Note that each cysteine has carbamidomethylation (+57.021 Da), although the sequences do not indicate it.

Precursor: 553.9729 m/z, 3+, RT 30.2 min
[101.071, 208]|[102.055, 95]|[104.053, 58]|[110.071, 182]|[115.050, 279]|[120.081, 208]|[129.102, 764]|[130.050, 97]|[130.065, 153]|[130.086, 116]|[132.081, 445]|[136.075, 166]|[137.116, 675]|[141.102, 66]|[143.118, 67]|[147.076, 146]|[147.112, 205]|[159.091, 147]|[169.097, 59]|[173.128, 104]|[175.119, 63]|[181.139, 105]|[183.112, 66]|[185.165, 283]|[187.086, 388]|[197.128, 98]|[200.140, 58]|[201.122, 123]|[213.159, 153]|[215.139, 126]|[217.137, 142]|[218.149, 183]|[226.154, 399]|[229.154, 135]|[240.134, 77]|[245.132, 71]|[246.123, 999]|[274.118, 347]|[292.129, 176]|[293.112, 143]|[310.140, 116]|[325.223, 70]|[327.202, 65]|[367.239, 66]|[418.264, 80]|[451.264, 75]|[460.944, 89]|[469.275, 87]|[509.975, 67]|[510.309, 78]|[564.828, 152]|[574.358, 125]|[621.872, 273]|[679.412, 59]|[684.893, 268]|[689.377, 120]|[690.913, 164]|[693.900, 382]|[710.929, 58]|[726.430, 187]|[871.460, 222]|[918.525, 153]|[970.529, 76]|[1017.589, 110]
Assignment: SWGSPKVTKDGVTVAK
Confidence: confident, 99%
Close rivals: none in contention
Modified residues: none
Molecular formula: C74H122N20O23
Precursor error: -1.4 ppm
Backbone bonds with an ion: 9 of 15
Source protein: 60 kDa heat shock protein, mitochondrial (HSPD1, P10809)
Residues: 67-82
Measured neutral mass: 1658.897 Da
Order taken from the database: S1-W2, G3-S4, P5-K6, T8-K9, G11-V12, T13-V14
Fragment annotation:
ion	m/z
y(1)-H2O	129.102
y(1)-NH3	130.086
y(1)	147.112
imm W	159.091
y(2)-H2O	200.140
y(2)-NH3	201.122
y(2)	218.149
a(2)	246.123
b(2)	274.118
internal PKV	325.223
y(4)	418.264
y(11)-NH3^2	564.828
y(6)	574.358
y(12)^2	621.872
y(14)-H2O^2	684.893
y(7)	689.377
y(14)^2	693.900
y(9)	918.525
y(10)	1017.589

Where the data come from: The sample under study is from Homo sapiens. Recorded for this sample: material: cell lysate; method: SILAC, Q Exactive; silac pair: MCF-10A vs MCF-7. Fragmentation was done with HCD.